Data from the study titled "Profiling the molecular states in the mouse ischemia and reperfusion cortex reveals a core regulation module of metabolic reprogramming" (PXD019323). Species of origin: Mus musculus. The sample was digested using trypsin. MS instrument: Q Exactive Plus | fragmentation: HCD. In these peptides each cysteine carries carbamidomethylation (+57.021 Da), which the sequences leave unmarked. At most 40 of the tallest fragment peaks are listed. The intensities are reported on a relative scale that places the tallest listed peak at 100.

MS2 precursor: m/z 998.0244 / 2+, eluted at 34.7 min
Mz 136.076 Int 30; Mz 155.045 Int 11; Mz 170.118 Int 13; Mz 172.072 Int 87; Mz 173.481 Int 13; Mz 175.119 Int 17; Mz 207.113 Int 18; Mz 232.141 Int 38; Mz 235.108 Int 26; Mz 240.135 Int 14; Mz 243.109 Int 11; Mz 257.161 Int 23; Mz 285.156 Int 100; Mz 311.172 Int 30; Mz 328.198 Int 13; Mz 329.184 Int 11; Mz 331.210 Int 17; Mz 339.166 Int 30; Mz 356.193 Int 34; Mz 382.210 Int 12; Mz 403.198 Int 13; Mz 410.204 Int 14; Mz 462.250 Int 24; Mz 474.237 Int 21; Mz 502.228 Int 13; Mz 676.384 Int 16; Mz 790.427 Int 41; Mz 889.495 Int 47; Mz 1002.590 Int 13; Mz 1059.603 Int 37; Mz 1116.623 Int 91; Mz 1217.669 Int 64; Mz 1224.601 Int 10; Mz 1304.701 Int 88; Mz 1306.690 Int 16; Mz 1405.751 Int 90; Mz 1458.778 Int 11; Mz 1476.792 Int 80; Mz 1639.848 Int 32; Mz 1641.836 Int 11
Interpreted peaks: 175.119: y1 +R; 232.141: y2 +G; 331.210: y3 +V; 462.250: y4 +M; 676.384: y5 +K(+86.04); 790.427: y6 +N; 889.495: y7 +V; 1059.603: y9 +GI; 1116.623: y10 +G; 1217.669: y11 +T; 1304.701: y12 +S; 1405.751: y13 +T; 1476.792: y14 +A; 1639.848: y15 +Y; 172.072: b2 +GN; 285.156: b3 +L; 356.193: b4 +A; 1458.778: y14-H2O; 155.045: b2-NH3; 339.166: b4-NH3; 502.228: b5-NH3; 257.161: a3; 328.198: a4; 207.113: AY-CO internal; 235.108: AY internal; 329.184: NK(+86.04) internal; 136.076: Imm-Y
Candidates: {"GNLAYATSTGGIVNK(+86.04)MVGR": "90%"}
Molecular formula: C85H143N25O28S
Calculated monoisotopic mass: 1994.0255 Da
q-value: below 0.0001
Observed mass: 1994.034 Da